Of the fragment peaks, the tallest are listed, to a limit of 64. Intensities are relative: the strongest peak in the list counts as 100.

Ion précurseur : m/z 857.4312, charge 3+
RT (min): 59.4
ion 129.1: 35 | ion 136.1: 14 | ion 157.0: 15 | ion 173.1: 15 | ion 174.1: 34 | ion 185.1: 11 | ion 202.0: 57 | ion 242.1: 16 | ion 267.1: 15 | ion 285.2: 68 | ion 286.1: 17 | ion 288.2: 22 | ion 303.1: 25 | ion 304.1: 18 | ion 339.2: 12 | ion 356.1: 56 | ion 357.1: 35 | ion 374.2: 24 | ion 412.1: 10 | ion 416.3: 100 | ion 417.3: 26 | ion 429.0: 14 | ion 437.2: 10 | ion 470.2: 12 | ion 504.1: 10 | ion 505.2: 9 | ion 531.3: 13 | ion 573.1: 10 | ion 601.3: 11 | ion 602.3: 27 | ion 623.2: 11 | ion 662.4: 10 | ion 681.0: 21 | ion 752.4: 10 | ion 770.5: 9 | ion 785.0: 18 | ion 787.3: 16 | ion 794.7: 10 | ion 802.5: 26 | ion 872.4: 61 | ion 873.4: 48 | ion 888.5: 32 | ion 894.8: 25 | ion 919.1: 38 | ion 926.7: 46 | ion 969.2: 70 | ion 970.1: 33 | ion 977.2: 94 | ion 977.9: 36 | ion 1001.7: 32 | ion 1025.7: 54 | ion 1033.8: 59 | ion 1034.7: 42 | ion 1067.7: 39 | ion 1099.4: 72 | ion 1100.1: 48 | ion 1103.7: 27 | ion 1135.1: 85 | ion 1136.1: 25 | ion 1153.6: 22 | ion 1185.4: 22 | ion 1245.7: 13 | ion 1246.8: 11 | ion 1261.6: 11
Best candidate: NSTAMLTTFNEVNM[Oxidation]KPIMDLRK
Certainty: moderate
Alternatives: NSTAMLTTFNEVNMKPIM[Oxidation]DLRK (very weak)
The doubt is over which residue is modified.
Precursor neutral mass: 2569.272 Da
Fragment ions for the leading candidate: 416.3 [y3]; 531.3 [y4]; 662.4 [y5]; 872.4 [y7]; 1261.6 [y10]; 681.0 [y11++]; 802.5 [y13++]; 926.7 [y15++]; 977.2 [y16++]; 1033.8 [y17++]; 1099.4 [y18++]; 1185.4 [y20++]; 202.0 [b2]; 374.2 [b4]; 129.1 [y1-H2O]; 185.1 [b2-NH3]; 356.1 [b4-H2O]; 601.3 [b6-NH3]; 174.1 [a2]; 285.2 [y2-H2O or b3-H2O]; 303.1 [y2 or b3]; 417.3 [y3 iso1]

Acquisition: The proteins were cleaved with trypsin. MS instrument: Orbitrap Fusion | fragmentation: HCD. Low-resolution MS/MS; allow 0.5 m/z on fragment masses.